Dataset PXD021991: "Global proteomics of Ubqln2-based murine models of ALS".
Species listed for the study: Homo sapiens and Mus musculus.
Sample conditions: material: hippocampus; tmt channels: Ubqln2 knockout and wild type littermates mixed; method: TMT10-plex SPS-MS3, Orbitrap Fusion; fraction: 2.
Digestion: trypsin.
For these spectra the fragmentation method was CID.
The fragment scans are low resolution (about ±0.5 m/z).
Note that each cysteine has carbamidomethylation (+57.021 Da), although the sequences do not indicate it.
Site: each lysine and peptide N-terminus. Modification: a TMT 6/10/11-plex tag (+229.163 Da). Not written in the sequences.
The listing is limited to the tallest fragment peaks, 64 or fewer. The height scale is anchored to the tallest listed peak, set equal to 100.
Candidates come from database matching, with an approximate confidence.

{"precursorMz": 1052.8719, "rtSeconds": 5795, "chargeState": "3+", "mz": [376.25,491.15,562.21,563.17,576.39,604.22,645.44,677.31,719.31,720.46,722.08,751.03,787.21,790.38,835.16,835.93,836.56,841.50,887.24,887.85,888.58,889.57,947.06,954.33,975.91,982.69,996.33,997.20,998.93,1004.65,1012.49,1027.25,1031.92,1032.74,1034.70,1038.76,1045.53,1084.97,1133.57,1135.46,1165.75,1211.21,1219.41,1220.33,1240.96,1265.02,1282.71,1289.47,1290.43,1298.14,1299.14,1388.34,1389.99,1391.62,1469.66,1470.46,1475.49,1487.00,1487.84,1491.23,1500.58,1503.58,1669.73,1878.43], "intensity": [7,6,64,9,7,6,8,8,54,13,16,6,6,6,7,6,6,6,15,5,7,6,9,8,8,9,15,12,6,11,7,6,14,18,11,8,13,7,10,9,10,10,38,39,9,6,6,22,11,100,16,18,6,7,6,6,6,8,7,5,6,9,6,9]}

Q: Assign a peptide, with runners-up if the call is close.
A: FNIDGNNERPTPPPNVDYPLDGEK (99%)

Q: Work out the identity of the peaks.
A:
mz,ion
376.25,y1+
562.21,y3+
677.31,y4+
790.38,y5+
887.24,y6+
1165.75,y8+
1475.49,y11+
787.21,y12++
1669.73,y13+
1012.49,y16++
1219.41,y20++
491.15,b2+
604.22,b3+
719.31,b4+
1004.65,b7+
1133.57,b8+
645.44,b9++
841.50,b13++
947.06,b15++
996.33,b16++
1135.46,b18++
1240.96,b20++
1298.14,b21++
1469.66,b11-H2O+
576.39,a3+
563.17,y3+ isotope
720.46,b4+ isotope